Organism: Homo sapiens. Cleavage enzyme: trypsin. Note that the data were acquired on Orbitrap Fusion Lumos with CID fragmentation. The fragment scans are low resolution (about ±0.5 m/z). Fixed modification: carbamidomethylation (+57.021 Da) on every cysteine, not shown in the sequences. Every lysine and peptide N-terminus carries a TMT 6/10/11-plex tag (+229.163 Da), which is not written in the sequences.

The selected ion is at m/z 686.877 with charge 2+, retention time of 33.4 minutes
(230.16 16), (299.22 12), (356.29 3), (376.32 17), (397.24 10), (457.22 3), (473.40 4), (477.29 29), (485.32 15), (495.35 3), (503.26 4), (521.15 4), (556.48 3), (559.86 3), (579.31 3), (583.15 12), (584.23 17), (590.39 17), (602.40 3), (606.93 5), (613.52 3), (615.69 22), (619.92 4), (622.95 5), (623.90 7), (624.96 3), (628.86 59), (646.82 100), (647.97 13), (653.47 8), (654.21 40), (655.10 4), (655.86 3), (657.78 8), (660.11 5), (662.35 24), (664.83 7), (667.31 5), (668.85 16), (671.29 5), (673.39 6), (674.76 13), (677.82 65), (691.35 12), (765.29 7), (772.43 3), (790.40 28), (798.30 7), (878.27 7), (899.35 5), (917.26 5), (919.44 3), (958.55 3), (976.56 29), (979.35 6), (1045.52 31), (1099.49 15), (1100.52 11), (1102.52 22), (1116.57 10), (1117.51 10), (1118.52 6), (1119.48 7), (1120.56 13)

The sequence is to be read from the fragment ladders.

The 2+ precursor at m/z 686.877 corresponds to a neutral mass of 1371.739 Da.

For the y series, read from the C-terminus and start from water plus a proton (19.018):
y1 376.32: +357.30 = K(+229.16)
y2 477.29: +100.97 = T
y3 590.39: +113.10 = L/I
y4 691.35: +100.96 = T
y5 790.40: +99.05 = V
y6 919.44: +129.04 = E
y7 976.56: +57.12 = G
The last y ion falls 396.19 short of MH+, which corresponds to an open gap

b ions: N-terminus first, starting mass one proton (1.007):
b(n) 397.24: +396.23 = an open gap
b(n) 583.15: +185.91 = tentatively W, or A + D, or E + G, or S + V, order unknown

Combined: [396.23 Da]GEVTLTK. These steps give only the mass of each gap. L = Leu or Ile.

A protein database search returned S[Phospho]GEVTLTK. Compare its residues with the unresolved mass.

- [TMT6plex]-S[Phospho]: calculated 396.161, observed 396.23
The peptide's calculated mass is 1371.742 Da.

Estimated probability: 0.99
Peak assignments: b2-H3PO4 356.29 | y1 376.32 | b1 397.24 | y2 477.29 | b3-H3PO4 485.32 | b3 583.15 | b4-H3PO4 584.23 | y3 590.39 | y4-H2O 673.39 | precursor-H2O(2+) 677.82 | y4 691.35 | b5-H2O 765.29 | y5-H2O 772.43 | y5 790.40 | b6-H3PO4 798.30 | b6-H2O 878.27 | b7-H3PO4 899.35 | y6 919.44 | y7-H2O 958.55 | y7 976.56 | b7-H2O 979.35